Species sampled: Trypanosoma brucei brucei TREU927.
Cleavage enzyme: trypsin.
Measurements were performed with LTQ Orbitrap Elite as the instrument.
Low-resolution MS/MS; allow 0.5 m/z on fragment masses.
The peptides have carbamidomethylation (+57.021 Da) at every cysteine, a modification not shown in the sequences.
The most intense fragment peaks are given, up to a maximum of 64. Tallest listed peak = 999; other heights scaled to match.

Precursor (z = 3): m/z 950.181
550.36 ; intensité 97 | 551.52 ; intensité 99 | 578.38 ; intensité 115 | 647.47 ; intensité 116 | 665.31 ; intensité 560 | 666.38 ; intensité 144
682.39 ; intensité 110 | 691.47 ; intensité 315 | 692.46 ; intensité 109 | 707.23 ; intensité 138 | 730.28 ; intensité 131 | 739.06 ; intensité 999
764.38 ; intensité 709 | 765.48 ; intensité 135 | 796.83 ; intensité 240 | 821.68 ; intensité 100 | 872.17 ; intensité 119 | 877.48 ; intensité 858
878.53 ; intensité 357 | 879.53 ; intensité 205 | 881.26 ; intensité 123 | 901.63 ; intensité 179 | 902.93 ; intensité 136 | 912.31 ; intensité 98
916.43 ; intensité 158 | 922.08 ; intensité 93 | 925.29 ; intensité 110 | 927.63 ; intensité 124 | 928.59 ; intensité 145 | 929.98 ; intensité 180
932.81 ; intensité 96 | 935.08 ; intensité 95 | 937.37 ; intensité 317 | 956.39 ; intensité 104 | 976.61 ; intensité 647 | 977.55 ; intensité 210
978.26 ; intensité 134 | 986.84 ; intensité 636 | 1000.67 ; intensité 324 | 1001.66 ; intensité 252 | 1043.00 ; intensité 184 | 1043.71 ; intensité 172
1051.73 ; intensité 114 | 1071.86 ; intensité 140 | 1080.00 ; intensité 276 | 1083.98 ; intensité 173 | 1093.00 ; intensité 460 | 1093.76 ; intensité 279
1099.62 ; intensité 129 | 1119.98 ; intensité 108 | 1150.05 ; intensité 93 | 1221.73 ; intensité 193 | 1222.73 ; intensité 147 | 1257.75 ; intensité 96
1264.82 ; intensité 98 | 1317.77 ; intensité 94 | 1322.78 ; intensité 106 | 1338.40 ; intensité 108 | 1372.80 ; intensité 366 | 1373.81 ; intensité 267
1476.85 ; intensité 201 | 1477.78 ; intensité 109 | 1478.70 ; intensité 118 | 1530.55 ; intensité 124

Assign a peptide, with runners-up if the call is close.
1. TIIHLLPLVEQDPGTNMVLVDDIFR [99%]

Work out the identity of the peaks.
y4 or a5: 550.36
b5: 578.38
y5: 665.31
y5 13C: 666.38
b6: 691.47
b6 13C: 692.46
y13++: 739.06
y6: 764.38
y6 13C: 765.48
y7: 877.48
y7 13C: 878.53
b8: 901.63
y16++: 925.29
b17++: 937.37
y8: 976.61
y8 13C: 977.55
b18++: 986.84
b9: 1000.67
b9 13C: 1001.66
b19++: 1043.00
b20++: 1093.00
b21++: 1150.05
y10: 1221.73
y10 13C: 1222.73
b11: 1257.75
y23++: 1317.77
y11: 1322.78
b12: 1372.80
b12 13C: 1373.81
y13: 1476.85
y13 13C: 1477.78